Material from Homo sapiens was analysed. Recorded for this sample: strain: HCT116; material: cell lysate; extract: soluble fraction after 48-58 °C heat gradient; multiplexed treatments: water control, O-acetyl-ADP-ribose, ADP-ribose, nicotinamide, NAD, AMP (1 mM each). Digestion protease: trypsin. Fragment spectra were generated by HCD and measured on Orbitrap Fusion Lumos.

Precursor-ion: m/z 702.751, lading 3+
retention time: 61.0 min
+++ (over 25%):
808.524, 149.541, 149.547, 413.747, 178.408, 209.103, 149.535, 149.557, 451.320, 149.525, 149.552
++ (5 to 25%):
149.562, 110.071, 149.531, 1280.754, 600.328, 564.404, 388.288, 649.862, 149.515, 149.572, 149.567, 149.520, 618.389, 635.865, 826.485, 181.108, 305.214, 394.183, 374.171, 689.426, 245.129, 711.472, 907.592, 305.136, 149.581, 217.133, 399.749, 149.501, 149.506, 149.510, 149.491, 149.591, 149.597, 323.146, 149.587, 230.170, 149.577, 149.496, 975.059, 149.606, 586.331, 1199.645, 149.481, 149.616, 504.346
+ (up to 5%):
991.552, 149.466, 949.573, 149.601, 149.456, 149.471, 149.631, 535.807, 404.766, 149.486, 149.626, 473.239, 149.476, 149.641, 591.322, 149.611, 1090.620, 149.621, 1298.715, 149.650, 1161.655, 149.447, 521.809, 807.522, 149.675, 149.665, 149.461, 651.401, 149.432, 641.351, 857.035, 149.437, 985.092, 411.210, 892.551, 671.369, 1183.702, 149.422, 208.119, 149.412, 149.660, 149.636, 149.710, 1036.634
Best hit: HANAK[TMTpro]PFEVPFLK[TMTpro], near certain, 99%
Modified residues: a TMTpro tag on K5 and a TMTpro tag on K13; Calculated monoisotopic mass: 2105.2283 Da; Protein match: ADP-sugar pyrophosphatase (NUDT5, Q9UKK9); Location: 206-218; Organism: Homo sapiens; Measured neutral mass: 2105.231 Da
Assignments:
110.07: H immonium
181.11: a2
209.10: b2
305.14: b3-H2O
305.21: whole tag
323.15: b3
374.17: int PFE
394.18: b4
404.77: y4^2
413.75: b5^2
451.32: y1
473.24: int PFEV
535.81: b7^2
564.40: y2
591.32: b8-H2O^2
600.33: b8^2
618.39: int NAK[TMTpro]
641.35: b9-NH3^2
649.86: b9^2
689.43: int ANAK[TMTpro]
711.47: y3
808.52: y4
826.49: b5
857.04: y9^2
892.55: y10^2
907.59: y5
949.57: y11^2
985.09: y12^2
1036.63: y6
1183.70: y7
1199.65: b8
1280.75: y8
1298.72: b9